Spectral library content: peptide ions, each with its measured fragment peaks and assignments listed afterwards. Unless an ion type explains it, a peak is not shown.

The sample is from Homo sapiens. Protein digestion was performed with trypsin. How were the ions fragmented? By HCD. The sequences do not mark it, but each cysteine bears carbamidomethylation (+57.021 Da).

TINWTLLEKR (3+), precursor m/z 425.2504
[
159.093 11 <Imm-W>
175.120 8 <y1+>
187.145 100 <a2+>
197.130 1 <b2-H2O+>
215.140 10 <b2+>
228.136 2 <internal IN>
273.137 26 <internal NW-CO>
301.131 8 <internal NW>
303.216 13 <y2+>
329.717 1 <y5++>
371.237 2 <y6-H2O++>
380.243 2 <y6++>
384.167 4 <internal NWT-H2O>
402.179 4 <internal NWT>
432.259 9 <y3+>
464.768 1 <y7-NH3++>
473.282 8 <y7++>
521.296 1 <y8-H2O++>
521.794 7 <y8-NH3++>
530.305 15 <y8++>
545.343 16 <y4+>
586.845 1 <y9++>
658.428 19 <y5+>
742.454 1 <y6-NH3+>
759.477 42 <y6+>
945.556 4 <y7+>
]
Reliability: confident